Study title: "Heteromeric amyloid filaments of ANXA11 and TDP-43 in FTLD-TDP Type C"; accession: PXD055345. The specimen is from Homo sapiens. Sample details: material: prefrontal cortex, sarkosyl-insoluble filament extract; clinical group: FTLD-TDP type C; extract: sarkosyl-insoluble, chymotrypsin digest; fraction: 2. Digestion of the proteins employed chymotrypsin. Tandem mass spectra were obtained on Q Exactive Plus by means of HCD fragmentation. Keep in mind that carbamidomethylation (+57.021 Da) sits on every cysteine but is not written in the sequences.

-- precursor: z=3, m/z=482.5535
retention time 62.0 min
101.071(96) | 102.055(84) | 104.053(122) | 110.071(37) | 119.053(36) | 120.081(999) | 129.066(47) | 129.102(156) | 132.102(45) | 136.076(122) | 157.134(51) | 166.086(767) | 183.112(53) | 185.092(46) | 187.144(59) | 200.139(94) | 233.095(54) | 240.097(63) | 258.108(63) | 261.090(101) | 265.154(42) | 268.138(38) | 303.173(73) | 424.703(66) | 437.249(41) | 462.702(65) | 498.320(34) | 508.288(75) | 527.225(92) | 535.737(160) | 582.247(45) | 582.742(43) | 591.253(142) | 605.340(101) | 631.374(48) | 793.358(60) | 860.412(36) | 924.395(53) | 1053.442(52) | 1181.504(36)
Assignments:
166.086: y1+
265.154: y2+
129.102: b2++
793.358: b6+
924.395: b7+
462.702: b7++
1053.442: b8+
527.225: b8++
1181.504: b9+
591.253: b9++
582.247: b9-H2O++
582.742: b9-NH3++
233.095: internal EM-CO
240.097: internal EQ-H2O
258.108: internal EQ
261.090: internal EM
101.071: immonium Q
102.055: immonium E
104.053: immonium M
120.081: immonium F
Top candidate: KKM[Oxidation]EMEMEQVF
Confidence in the match: uncertain, 50%
Alternative assignments: KKMEM[Oxidation]EMEQVF (uncertain, 50%)
Protein's organism: Homo sapiens